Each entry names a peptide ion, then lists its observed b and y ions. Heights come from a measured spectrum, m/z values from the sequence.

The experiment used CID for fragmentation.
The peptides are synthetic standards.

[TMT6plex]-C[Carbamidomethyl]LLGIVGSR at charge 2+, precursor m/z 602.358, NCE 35
175.12 9 y1
262.15 4 y2
266.17 1 y5^2+
319.17 10 y3
390.20 76 b1
407.76 1 y8^2+
418.24 26 y4
503.28 61 b2
531.32 16 y5
588.35 81 y6
616.37 42 b3
673.39 65 b4
701.43 66 y7
786.47 100 b5
814.51 74 y8
885.54 83 b6
942.56 25 b7
1029.60 33 b8

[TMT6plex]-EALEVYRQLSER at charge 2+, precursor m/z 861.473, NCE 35
304.16 1 y2
359.21 11 b1
391.19 2 y3
430.25 15 b2
476.25 1 y7^2+
504.28 4 y4
525.79 5 y8^2+
543.33 12 b3
590.31 3 y9^2+
609.84 3 b8^2+
632.34 15 y5
646.85 4 y10^2+
666.38 2 b9^2+
672.38 28 b4
682.37 100 y11^2+
709.90 8 b10^2+
771.45 14 b5
774.42 58 b11^2+
788.44 6 y6
934.51 8 b6
951.50 2 y7
1050.57 19 y8
1090.61 10 b7
1179.61 1 y9
1218.67 3 b8
1292.70 3 y10
1331.75 3 b9
1363.73 6 y11
1418.78 2 b10
1547.83 57 b11

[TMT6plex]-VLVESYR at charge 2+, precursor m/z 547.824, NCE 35
175.12 15 y1
329.24 33 b1
338.18 5 y2
425.21 84 y3
442.32 37 b2
541.39 18 b3
554.26 7 y4
653.33 19 y5
670.43 100 b4
757.47 43 b5
766.41 59 y6
920.53 16 b6

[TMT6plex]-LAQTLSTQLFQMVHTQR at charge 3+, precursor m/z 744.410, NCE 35
303.18 2 y2
343.25 5 b1
386.20 1 y6^2+
404.23 7 y3
414.29 3 b2
450.23 1 y7^2+
523.76 16 y8^2+
541.28 12 y4
542.35 6 b3
580.31 2 y9^2+
640.35 10 y5
643.40 8 b4
644.33 4 y10^2+
694.86 100 y11^2+
738.37 5 y12^2+
756.48 10 b5
771.39 8 y6
794.92 2 y13^2+
843.51 6 b6
845.44 2 y14^2+
899.45 8 y7
909.47 1 y15^2+
914.50 8 b14^2+
944.56 4 b7
965.03 3 b15^2+
1029.06 7 b16^2+
1046.52 9 y8
1072.62 5 b8
1159.60 5 y9
1185.70 4 b9
1332.77 6 b10
1690.94 1 b13

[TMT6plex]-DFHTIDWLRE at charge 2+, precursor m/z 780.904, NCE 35
304.16 2 y2
345.20 17 b1
417.25 1 y3
422.23 1 b5^2+
466.75 2 y7^2+
479.75 11 b6^2+
492.27 10 b2
535.27 3 y8^2+
572.78 4 b7^2+
603.32 100 y4
608.81 1 y9^2+
629.32 14 b3
707.38 59 b9^2+
718.35 10 y5
730.37 11 b4
831.44 7 y6
843.46 5 b5
932.48 10 y7
958.48 86 b6
1069.54 11 y8
1144.56 3 b7
1216.61 18 y9
1257.65 2 b8

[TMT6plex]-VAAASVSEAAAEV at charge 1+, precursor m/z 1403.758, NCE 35
400.28 2 b2
471.31 10 b3
542.35 14 b4
629.38 21 b5
728.45 26 b6
815.48 22 b7
944.53 43 b8
1015.56 76 b9
1086.60 89 b10
1157.64 78 b11
1286.68 100 b12

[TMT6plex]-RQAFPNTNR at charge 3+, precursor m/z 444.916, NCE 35
175.12 26 y1
193.64 7 b1^2+
257.67 12 b2^2+
289.16 4 y2
293.19 18 b3^2+
301.16 27 y5^2+
366.72 51 b4^2+
374.69 7 y6^2+
386.27 15 b1
390.21 12 y3
410.21 7 y7^2+
415.25 18 b5^2+
472.27 59 b6^2+
474.24 2 y8^2+
504.25 15 y4
514.33 8 b2
522.79 29 b7^2+
579.81 80 b8^2+
585.37 7 b3
601.31 100 y5
732.44 11 b4
748.37 7 y6
819.41 5 y7
947.47 2 y8

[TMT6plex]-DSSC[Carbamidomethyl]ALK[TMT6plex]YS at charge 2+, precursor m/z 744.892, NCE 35
345.20 15 b1
432.23 5 b2
519.26 4 b3
610.84 100 b7^2+
626.37 15 y3
679.29 23 b4
692.37 74 b8^2+
750.33 10 b5
810.49 8 y5
863.41 17 b6
970.52 6 y6
1057.55 7 y7
1144.59 17 y8

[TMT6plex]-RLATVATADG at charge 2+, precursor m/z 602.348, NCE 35
385.76 3 b5^2+
386.27 1 b1
421.28 6 b6^2+
471.80 15 b7^2+
507.32 14 b8^2+
564.83 100 b9^2+
570.39 1 b3
671.44 1 b4
770.51 4 b5
841.55 7 b6
942.59 3 b7
1013.63 2 b8

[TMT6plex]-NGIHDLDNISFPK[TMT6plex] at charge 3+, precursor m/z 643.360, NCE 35
326.19 2 b4^2+
376.28 4 y1
383.71 9 b5^2+
440.25 6 b6^2+
473.33 76 y2
497.76 11 b7^2+
514.32 4 b3
554.78 46 b8^2+
611.32 100 b9^2+
620.40 19 y3
651.38 3 b4
654.84 17 b10^2+
707.43 52 y4
728.38 13 b11^2+
766.40 3 b5
776.90 1 b12^2+
820.51 4 y5
879.49 2 b6
934.56 3 y6
994.52 2 b7
1049.58 2 y7

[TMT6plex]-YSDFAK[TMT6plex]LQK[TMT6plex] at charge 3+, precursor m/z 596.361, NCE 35
376.28 40 y1
393.23 38 b1
480.27 35 b2
487.84 43 y4^2+
504.33 43 y2
523.36 63 y5^2+
585.83 57 b6^2+
617.42 47 y3
642.37 53 b7^2+
654.41 23 y7^2+
697.92 100 y8^2+
706.40 60 b8^2+
742.36 13 b4
813.40 16 b5
974.68 4 y4
1170.66 1 b6
1283.74 2 b7

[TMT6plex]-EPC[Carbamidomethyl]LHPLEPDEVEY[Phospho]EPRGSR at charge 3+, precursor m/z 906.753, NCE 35
286.67 5 y5^2+
319.17 4 y3
359.21 14 b1
433.72 20 b5^2+
456.27 5 b2
472.70 5 y7^2+
475.27 3 y4
482.25 6 b6^2+
537.22 3 y8^2+
538.79 18 b7^2+
572.33 17 y5
586.76 6 y9^2+
603.31 54 b8^2+
616.30 11 b3
651.84 11 b9^2+
701.37 17 y6
708.79 17 y11^2+
709.35 31 b10^2+
729.38 29 b4
757.32 40 y12^2+
773.87 17 b11^2+
821.84 8 y13^2+
823.41 21 b12^2+
866.44 100 b5
878.38 52 y14^2+
887.93 18 b13^2+
926.91 36 y15^2+
944.40 20 y7
963.49 4 b6
995.44 3 y16^2+
1009.44 7 b14^2+
1051.98 2 y17^2+
1073.44 28 y8
1076.58 9 b7
1122.49 6 b16^2+
1132.00 24 y18^2+
1172.51 12 y9
1180.52 17 y19^2+
1200.54 9 b17^2+
1205.62 31 b8
1229.05 1 b18^2+
1272.57 4 b19^2+
1301.55 9 y10
1302.67 6 b9
1416.58 14 y11
1417.70 15 b10
1513.63 29 y12
1546.74 1 b11
1642.67 2 y13
1755.76 3 y14
1852.81 1 y15